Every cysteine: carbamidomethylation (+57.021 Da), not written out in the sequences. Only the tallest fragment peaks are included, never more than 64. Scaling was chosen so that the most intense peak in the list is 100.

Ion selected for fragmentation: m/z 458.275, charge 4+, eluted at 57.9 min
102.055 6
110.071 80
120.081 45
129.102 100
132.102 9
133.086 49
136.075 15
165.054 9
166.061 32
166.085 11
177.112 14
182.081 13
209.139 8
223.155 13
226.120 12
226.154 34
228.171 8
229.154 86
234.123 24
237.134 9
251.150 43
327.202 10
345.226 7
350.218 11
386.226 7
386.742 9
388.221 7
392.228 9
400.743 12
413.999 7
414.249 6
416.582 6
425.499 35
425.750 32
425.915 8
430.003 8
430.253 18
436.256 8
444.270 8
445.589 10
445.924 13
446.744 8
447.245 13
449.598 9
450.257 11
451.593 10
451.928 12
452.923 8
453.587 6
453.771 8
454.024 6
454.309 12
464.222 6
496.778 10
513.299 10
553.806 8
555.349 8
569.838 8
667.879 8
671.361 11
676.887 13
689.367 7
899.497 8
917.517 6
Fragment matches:
m/z 132.102: y1 +L
m/z 229.154: y2 +P
m/z 555.349: y5 +TPK
m/z 917.517: y9
m/z 676.887: y13^2
m/z 451.593: y13^3
m/z 430.003: y16^4 +HVK
m/z 251.150: b2 +IH
m/z 350.218: b3 +V
m/z 400.743: b7^2
m/z 569.838: b11^2
m/z 425.915: b12^3 +H
m/z 450.257: y9-H2O^2
m/z 667.879: y13-H2O^2
m/z 392.228: b7-NH3^2
m/z 223.155: a2
m/z 453.771: prec-H2O^4
m/z 226.120: int. PAG
m/z 327.202: int. TPK
m/z 436.256: int. PPQL
m/z 464.222: int. PAGHT
m/z 110.071: imm(H)
m/z 451.928: y13^3 isotope
m/z 454.024: prec-H2O^4 isotope
Peptide call: IHVKPPQLPAGHTPKPL
Estimated probability: 99%
Other contenders: none in contention
Modifications: none
Elemental formula: C86H140N24O20
Share of listed intensity explained: 38%
Bonds covered: 10 of 16
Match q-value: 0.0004
Species: Homo sapiens

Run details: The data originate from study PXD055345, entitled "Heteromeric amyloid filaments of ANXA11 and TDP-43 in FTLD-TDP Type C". Species: Homo sapiens. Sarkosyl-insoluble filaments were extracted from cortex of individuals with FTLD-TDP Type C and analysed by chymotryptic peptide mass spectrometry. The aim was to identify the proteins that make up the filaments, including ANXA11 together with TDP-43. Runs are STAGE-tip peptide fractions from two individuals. Sample conditions: material: prefrontal cortex, sarkosyl-insoluble filament extract; clinical group: FTLD-TDP type C; extract: sarkosyl-insoluble, chymotrypsin digest; fraction: 3. Cleaved with chymotrypsin. The mass spectrometer used was Q Exactive Plus, with HCD as the fragmentation method.